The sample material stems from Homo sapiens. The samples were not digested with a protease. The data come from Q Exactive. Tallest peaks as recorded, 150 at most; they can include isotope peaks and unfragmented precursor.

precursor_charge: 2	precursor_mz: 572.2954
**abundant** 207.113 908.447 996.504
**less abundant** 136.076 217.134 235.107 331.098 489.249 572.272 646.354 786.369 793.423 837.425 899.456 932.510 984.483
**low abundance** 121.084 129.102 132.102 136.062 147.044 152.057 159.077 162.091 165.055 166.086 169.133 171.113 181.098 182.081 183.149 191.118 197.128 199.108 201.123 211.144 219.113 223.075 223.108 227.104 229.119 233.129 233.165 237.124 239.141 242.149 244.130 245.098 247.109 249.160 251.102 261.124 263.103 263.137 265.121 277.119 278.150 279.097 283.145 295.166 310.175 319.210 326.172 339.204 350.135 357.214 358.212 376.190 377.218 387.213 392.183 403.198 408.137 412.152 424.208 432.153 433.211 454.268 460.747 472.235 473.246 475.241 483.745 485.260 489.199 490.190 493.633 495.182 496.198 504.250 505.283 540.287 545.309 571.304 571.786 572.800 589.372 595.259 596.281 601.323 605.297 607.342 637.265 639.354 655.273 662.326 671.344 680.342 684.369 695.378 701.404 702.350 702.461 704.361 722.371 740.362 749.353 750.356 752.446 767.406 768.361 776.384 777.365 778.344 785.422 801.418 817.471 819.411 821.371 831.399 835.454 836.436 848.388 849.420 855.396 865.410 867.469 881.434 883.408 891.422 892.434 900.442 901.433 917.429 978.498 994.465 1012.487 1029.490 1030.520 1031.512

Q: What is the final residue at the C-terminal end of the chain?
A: Leucine or isoleucine, i.e. L/I.

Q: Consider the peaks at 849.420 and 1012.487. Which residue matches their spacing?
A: That is a gap of 163.067, so it matches tyrosine (Y) (residue mass 163.063).

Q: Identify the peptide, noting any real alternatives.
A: FPLDKM[Oxidation]TYL
Estimated confidence: 99%

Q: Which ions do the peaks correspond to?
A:
| m/z | ion |
|---|---|
| 132.10 | y1+ |
| 136.08 | Y immonium |
| 217.13 | a2+ |
| 295.17 | y2+ |
| 326.17 | internal PLD |
| 357.21 | internal LDK |
| 358.21 | b3+ |
| 412.15 | internal M[Oxidation]TY |
| 454.27 | internal PLDK |
| 504.25 | internal LDKM[Oxidation] |
| 607.34 | y5-CH4SO+ |
| 671.34 | y5+ |
| 684.37 | b6-CH4SO+ |
| 702.35 | internal PLDKM[Oxidation]T |
| 722.37 | y6-CH4SO+ |
| 768.36 | y6-H2O+ |
| 785.42 | b7-CH4SO+ |
| 786.37 | y6+ |
| 835.45 | y7-CH4SO+ |
| 849.42 | b7+ |
| 899.46 | y7+ |
| 932.51 | y8-CH4SO+ |
| 978.50 | y8-H2O+ |
| 984.48 | a8+ |
| 994.47 | b8-H2O+ |
| 996.50 | y8+ |
| 1012.49 | b8+ |